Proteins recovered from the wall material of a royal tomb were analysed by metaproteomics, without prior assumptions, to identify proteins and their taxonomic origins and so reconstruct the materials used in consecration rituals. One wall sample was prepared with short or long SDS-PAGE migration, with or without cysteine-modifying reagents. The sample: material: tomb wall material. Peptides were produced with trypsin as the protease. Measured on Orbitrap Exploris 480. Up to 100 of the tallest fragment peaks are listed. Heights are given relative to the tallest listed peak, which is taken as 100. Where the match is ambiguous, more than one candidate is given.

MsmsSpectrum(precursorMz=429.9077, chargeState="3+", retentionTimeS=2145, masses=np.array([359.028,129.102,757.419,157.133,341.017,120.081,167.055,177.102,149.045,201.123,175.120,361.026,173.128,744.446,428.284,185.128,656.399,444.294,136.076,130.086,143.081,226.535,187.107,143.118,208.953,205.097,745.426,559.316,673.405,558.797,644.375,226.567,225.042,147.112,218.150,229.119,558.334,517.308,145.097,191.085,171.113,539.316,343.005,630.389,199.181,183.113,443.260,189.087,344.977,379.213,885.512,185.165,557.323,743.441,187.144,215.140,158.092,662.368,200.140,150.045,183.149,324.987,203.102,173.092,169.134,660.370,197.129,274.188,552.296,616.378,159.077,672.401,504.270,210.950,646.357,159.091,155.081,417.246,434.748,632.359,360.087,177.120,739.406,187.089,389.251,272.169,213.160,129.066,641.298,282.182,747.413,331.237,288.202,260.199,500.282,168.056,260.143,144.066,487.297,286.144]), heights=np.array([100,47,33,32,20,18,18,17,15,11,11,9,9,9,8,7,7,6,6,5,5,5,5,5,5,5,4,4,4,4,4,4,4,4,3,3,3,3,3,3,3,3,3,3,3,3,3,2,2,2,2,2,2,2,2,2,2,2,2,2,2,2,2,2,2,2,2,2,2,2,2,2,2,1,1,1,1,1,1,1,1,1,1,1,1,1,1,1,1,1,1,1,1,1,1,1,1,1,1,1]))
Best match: AISMKPTDGLVR
Certainty: 99%
Could also be: n/a
Chemical formula: C55H98N16O17S
Intensity explained: 19%
Backbone bonds with an ion: 8 of 11
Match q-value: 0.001
Residues whose order the peaks leave open: A1-I2, S3-M4, G9-L10
Fragment matches:
757.419	y7
157.133	a2
175.120	y1
185.128	b2
444.294	y4
559.316	y5
443.260	y8^2+
379.213	y7^2+
885.512	y8
158.092	y1-NH3
660.370	y6
274.188	y2
552.296	y10^2+
434.748	y8-NH3^2+
739.406	y7-H2O